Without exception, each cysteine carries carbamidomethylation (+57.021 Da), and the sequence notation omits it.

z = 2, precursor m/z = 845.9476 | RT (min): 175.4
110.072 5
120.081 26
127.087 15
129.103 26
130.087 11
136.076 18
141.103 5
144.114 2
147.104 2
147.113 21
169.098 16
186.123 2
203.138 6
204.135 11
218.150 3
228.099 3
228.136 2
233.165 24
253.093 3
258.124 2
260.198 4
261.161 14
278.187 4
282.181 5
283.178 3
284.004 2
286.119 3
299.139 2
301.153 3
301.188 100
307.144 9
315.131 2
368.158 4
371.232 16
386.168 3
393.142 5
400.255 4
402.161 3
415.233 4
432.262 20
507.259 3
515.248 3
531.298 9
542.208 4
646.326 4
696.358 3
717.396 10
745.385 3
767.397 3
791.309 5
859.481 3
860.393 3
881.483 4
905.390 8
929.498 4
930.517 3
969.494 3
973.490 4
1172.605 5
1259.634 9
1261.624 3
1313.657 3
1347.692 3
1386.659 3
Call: [+43.0058]-FLKSGDAAIVDMVPGK [0.95]
Molecular formula: C75H123N19O23S
Calculated mass: 1689.8760 Da
Cleavages seen: 8 of 15
Measured neutral mass: 1689.881 Da
Order taken from the database: F1-K3, G5-V10
Ion assignments: 147.113: y1 +K | 204.135: y2 +G | 301.188: y3 +P | 400.255: y4 +V | 531.298: y5 +M | 646.326: y6 +D | 1172.605: y12 | 1259.634: y13 +S | 432.262: b3 +[+43.0058]-FLK | 129.103: y1-18 | 130.087: y1-17 | 186.123: y2-18 | 283.178: y3-18 | 415.233: b3-17 | 315.131: internal GDAA | 120.081: imm. F

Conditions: This sample is of Homo sapiens origin. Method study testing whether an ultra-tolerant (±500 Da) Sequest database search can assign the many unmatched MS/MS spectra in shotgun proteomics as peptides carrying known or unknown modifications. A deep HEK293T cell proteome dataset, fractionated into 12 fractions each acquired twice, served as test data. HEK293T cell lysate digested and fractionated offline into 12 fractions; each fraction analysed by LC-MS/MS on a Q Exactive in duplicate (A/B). The sample: strain: HEK293T; material: cells; method: Q Exactive, data-dependent MS/MS. Proteolytic enzyme: trypsin. The peptide ions were fragmented by HCD.